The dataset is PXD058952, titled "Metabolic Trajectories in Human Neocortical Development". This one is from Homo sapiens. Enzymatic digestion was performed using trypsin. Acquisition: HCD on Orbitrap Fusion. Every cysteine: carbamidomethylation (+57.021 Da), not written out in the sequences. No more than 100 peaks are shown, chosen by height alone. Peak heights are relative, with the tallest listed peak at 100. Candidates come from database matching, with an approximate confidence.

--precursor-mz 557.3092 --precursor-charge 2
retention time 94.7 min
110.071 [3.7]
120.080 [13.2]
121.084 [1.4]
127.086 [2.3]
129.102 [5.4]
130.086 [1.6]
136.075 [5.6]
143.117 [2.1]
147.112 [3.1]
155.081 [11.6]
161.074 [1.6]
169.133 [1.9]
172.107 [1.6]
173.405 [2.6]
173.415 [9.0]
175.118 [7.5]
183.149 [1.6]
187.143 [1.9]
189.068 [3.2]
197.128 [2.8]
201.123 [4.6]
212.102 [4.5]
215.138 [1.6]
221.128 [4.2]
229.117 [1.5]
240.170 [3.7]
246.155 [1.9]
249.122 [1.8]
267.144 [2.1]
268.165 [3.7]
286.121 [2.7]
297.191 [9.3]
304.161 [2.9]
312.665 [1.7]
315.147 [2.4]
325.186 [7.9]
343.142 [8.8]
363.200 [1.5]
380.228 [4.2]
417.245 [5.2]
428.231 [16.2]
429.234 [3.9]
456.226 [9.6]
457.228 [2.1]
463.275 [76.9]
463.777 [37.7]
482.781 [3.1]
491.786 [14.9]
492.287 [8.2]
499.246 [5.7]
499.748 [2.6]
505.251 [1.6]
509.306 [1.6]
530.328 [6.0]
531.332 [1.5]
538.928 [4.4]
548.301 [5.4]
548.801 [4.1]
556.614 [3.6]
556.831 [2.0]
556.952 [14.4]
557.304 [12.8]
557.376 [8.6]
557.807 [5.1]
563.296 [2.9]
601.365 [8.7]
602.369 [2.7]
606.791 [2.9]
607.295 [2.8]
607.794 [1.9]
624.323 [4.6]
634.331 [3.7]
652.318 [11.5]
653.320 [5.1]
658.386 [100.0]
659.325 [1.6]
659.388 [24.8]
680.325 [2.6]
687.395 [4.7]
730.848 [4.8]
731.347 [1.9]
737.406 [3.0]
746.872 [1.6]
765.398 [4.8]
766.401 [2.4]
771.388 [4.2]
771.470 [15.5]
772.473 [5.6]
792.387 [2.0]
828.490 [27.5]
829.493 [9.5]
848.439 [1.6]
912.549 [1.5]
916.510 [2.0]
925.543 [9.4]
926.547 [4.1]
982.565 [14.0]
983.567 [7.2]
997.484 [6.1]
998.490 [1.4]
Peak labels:
* 175.12 = y1+ +R
* 304.16 = y2+ +E
* 417.25 = y3+ +L
* 530.33 = y4+ +I
* 601.37 = y5+ +A
* 658.39 = y6+ +G
* 771.47 = y7+ +I
* 828.49 = y8+ +G
* 925.54 = y9+ +P
* 463.28 = y9++
* 982.57 = y10+ +G
* 491.79 = y10++
* 189.07 = b2+ +MG
* 286.12 = b3+ +P
* 343.14 = b4+ +G
* 456.23 = b5+ +I
* 482.78 = y10-H2O++
* 161.07 = a2+
* 315.15 = a4+
* 428.23 = a5+
* 548.30 = precursor-H2O++
* 557.30 = precursor++
* 127.09 = internal-GP-CO
* 155.08 = internal-GP
* 212.10 = internal-GPG
* 268.17 = internal-PGI
* 325.19 = internal-GPGI
* 509.31 = internal-PGIGAI
* 429.23 = a5+ M+1
* 457.23 = b5+ M+1
* 463.78 = y9++ M+1
* 492.29 = y10++ M+1
* 531.33 = y4+ M+1
* 548.80 = precursor-H2O++ M+1
* 557.81 = precursor++ M+1
* 602.37 = y5+ M+1
* 659.39 = y6+ M+1
* 772.47 = y7+ M+1
* 829.49 = y8+ M+1
* 926.55 = y9+ M+1
* 983.57 = y10+ M+1
Best match: MGPGIGAILER 99%
Formula: C48H84N14O14S
Share of listed intensity explained: 70%
Cleavages seen: 10 of 10
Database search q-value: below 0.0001
From protein: Myelin expression factor 2 (MYEF2, Q9P2K5)
Organism: Homo sapiens
Residues the ladder does not order: none